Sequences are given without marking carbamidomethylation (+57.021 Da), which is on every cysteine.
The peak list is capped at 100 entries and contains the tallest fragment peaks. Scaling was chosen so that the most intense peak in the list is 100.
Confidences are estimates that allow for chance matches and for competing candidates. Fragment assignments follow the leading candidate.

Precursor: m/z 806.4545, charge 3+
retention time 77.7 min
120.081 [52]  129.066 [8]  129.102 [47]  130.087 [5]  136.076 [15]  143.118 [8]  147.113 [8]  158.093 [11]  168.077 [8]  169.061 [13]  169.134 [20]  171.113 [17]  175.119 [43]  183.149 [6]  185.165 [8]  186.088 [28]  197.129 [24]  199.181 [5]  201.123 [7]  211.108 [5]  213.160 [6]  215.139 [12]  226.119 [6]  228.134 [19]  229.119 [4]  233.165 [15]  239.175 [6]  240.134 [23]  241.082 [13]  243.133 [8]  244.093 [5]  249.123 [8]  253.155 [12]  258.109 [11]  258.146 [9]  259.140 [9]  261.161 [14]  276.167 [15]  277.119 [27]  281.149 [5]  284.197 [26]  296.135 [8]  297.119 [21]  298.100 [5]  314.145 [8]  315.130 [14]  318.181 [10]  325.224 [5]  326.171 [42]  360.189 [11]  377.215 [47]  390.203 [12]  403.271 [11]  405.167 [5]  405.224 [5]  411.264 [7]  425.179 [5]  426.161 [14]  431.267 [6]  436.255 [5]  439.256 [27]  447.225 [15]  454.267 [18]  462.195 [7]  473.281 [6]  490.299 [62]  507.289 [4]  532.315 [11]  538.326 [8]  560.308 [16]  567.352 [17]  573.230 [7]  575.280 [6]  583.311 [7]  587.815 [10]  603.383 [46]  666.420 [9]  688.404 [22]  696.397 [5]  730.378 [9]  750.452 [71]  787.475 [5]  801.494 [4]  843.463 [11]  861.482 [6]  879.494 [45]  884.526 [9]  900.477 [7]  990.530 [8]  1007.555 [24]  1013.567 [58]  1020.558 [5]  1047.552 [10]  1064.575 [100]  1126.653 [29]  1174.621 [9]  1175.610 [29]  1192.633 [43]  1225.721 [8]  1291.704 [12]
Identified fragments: 175.119 is y1 | 276.167 is y2 | 377.215 is y3 | 490.299 is y4 | 603.383 is y5 | 750.452 is y6 | 879.494 is y7 | 1007.555 is y8 | 1064.575 is y9 | 1192.633 is y10 | 1291.704 is y11 | 171.113 is b2 | 284.197 is b3 | 431.267 is b4 | 560.308 is b5 | 688.404 is b6 | 884.526 is b8 | 1013.567 is b9 | 507.289 is b9^2 | 1126.653 is b10 | 1225.721 is b11 | 158.093 is y1-17 | 259.140 is y2-17 | 360.189 is y3-17 | 861.482 is y7-18 | 990.530 is y8-17 | 1047.552 is y9-17 | 1174.621 is y10-18 | 1175.610 is y10-17 | 587.815 is y10-18^2 | 143.118 is a2 | 403.271 is a4 | 532.315 is a5 | 169.134 is int. PV-28 | 185.165 is int. IV-28 | 186.088 is int. QG | 197.129 is int. PV | 201.123 is int. VE-28 | 211.108 is int. VE-18 | 213.160 is int. IV | 215.139 is int. IT | 228.134 is int. VQ | 229.119 is int. VE | 233.165 is int. LF-28 | 240.134 is int. EK-18 | 243.133 is int. EI | 249.123 is int. FE-28 | 258.109 is int. QE | 258.146 is int. EK | 261.161 is int. LF | 277.119 is int. FE | 297.119 is int. GQE-18 | 314.145 is int. QGQ | 315.130 is int. GQE | 318.181 is int. GLF | 325.224 is int. KPV | 326.171 is int. PVE | 390.203 is int. LFE | 439.256 is int. PVEI | 447.225 is int. GLFE | 454.267 is int. EKPV | 462.195 is int. GQEF | 538.326 is int. PVEIV | 120.081 is immonium F
Ranking: {"LGLFEKPVEIVQGQEFIITTR": "99%"}
Calculated mass: 2416.3366 Da
Precursor error: +2.1 ppm
Matched intensity: 81%
Bond coverage: 18 of 20
Protein's organism: Treponema denticola
Precursor neutral mass: 2416.342 Da
Residues the ladder does not order: L1-G2, P7-V8

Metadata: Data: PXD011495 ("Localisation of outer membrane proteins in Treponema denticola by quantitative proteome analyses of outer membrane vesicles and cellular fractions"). Organism of origin: Treponema denticola ATCC 35405. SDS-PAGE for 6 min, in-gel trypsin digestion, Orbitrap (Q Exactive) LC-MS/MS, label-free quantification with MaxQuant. The sample: strain: ATCC 35405. Enzyme: trypsin. The measurements used Q Exactive as the mass spectrometer and HCD for fragmentation.